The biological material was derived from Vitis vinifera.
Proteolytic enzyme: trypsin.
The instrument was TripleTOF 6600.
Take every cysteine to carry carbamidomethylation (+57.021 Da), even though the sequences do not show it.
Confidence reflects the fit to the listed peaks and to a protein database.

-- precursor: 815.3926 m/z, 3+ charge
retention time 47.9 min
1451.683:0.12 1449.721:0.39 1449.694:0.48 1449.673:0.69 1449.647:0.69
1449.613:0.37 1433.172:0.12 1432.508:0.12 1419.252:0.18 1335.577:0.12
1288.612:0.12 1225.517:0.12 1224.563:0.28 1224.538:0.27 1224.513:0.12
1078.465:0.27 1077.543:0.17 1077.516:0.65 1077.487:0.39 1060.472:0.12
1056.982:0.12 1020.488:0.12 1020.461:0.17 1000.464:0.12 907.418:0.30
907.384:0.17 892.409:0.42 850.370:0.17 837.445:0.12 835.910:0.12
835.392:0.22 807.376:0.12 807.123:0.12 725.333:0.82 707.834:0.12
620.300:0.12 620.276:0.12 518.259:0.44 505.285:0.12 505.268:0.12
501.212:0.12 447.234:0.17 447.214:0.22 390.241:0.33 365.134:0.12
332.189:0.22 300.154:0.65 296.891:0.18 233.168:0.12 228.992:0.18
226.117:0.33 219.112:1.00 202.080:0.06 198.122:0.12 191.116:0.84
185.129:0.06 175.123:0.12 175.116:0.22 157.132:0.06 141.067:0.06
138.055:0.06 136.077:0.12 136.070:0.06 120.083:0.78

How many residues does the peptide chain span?
Peptide length = 23 residues.

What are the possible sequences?
AFLDALNSYPQFGQGGSADDSKR
Certainty: near certain, 99%

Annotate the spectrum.
120.083 (imm F), 136.077 (imm Y), 157.132 (internal AL-CO), 175.116 (y1), 185.129 (internal AL), 191.116 (a2), 198.122 (internal PQ-CO), 202.080 (internal NS), 219.112 (b2), 226.117 (internal PQ), 300.154 (internal LDA), 332.189 (b3), 390.241 (y3), 447.214 (b4), 505.268 (y4), 518.259 (b5), 620.300 (y5), 725.333 (y14++), 835.392 (y8), 850.370 (y16++), 892.409 (y9), 907.418 (y17++), 1020.461 (y10), 1056.982 (y20++), 1060.472 (y11-NH3), 1077.487 (y11), 1224.563 (y12), 1335.577 (y13-NH3), 1449.673 (y14)